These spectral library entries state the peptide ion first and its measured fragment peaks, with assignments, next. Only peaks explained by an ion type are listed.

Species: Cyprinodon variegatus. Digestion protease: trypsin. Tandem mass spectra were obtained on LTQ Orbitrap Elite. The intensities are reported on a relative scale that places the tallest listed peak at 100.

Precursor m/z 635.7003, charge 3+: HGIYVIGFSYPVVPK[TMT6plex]
[956.499, 6%] = b9-H2O
[740.407, 7%] = b7
[683.389, 7%] = b6
[572.399, 12%] = y3
[570.304, 20%] = b5
[542.312, 5%] = a5
[473.329, 100%] = y2
[471.234, 26%] = b4
[443.241, 5%] = a4
[376.276, 35%] = y1
[334.177, 3%] = internal GIY
[308.172, 21%] = b3
[280.178, 5%] = a3
[237.168, 12%] = y2++
[230.170, 21%] = intact tag
[195.088, 18%] = b2
[136.076, 44%] = immonium Y
[120.081, 14%] = immonium F
[110.071, 6%] = immonium H
Match confidence: almost certain

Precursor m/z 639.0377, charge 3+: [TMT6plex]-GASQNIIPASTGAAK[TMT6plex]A
[1002.574, 21%] = y9
[913.522, 9%] = b7
[834.480, 9%] = y7
[800.446, 34%] = b6
[772.446, 16%] = a6
[747.450, 5%] = y6
[687.362, 100%] = b5
[659.366, 8%] = a5
[646.409, 20%] = y5
[589.385, 6%] = y4
[573.319, 31%] = b4
[545.322, 4%] = a4
[518.350, 22%] = y3
[447.312, 14%] = y2
[358.228, 10%] = b2
[256.129, 7%] = internal PAS
[238.118, 5%] = internal PAS-H2O
[230.170, 40%] = intact tag
[101.071, 6%] = immonium Q
Match confidence: almost certain